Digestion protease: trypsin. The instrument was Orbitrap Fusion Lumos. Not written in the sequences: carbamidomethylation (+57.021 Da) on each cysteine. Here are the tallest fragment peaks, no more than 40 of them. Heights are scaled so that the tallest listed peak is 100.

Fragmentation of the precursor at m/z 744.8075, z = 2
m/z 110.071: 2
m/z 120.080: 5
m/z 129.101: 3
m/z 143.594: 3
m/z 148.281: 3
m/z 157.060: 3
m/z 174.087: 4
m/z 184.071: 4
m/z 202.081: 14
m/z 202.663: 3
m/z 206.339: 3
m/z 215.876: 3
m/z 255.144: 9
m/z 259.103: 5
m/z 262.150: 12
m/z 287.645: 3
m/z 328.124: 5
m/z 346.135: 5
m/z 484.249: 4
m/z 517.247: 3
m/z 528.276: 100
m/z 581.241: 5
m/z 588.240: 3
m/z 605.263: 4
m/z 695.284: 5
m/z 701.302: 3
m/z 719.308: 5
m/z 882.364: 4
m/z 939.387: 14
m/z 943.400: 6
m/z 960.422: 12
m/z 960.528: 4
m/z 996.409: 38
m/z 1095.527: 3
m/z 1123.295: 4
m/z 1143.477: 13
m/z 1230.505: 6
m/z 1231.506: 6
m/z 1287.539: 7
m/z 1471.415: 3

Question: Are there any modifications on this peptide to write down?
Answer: None.

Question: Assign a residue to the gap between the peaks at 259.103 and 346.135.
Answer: Measured gap 87.032 versus residue mass 87.032: a match to serine (S).

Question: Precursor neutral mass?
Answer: Result 1487.600 Da; calc: (m/z − 1.00728) × 2.

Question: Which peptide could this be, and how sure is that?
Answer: NSGSFGGYNNNDSR - very strong

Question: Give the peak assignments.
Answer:
- imm. F, 120.08
- a2, 174.09
- b2-H2O, 184.07
- b2, 202.08
- b3, 259.10
- y2, 262.15
- b4-H2O, 328.12
- b4, 346.14
- y5-NH3, 588.24
- y5, 605.26
- y6, 719.31
- y7, 882.36
- y8, 939.39
- y9, 996.41
- y10, 1143.48
- y11, 1230.51
- y11 iso1, 1231.51
- y12, 1287.54

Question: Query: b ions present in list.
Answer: b2, b3 and b4.